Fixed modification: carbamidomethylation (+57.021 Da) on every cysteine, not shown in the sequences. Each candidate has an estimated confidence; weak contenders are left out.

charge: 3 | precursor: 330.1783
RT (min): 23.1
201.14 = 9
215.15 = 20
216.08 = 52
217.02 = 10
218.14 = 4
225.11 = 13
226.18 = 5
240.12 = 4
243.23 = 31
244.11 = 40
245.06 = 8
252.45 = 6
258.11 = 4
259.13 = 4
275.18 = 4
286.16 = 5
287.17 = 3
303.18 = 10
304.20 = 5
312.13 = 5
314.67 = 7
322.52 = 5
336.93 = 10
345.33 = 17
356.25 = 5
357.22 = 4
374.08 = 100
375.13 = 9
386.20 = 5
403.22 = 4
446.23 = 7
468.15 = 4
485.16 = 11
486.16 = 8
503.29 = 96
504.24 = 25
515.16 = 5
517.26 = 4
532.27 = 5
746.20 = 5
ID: ELGWEAKR
Conf.: high
Precursor mass error: -0.7 ppm
Matched intensity: 64%
Backbone bonds with an ion: 3 of 7
Neutral mass: 987.513 Da
Residues the ladder does not order: E1-G3, E5-A6, K7-R8
Peak annotations: a2 (215.15), b2-H2O (225.11), b2 or y4-H2O++ (243.23), b4++ (244.11), y2-NH3 (286.16), y2 (303.18), y5++ (345.33), y3-H2O (356.25), y3 or y6++ (374.08), b4-H2O (468.15), y4 (503.29), y4 isotope (504.24)

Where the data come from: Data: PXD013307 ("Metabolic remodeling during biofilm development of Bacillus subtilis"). The sample was sourced from Bacillus subtilis subsp. subtilis NCIB 3610 = ATCC 6051 = DSM 10. The sample: strain: NCIB 3610; material: pellicle biofilm cells; time: 32 h. The enzyme used for digestion was trypsin. Fragmentation was done with HCD. Expect fragment mass errors of up to 0.5 m/z.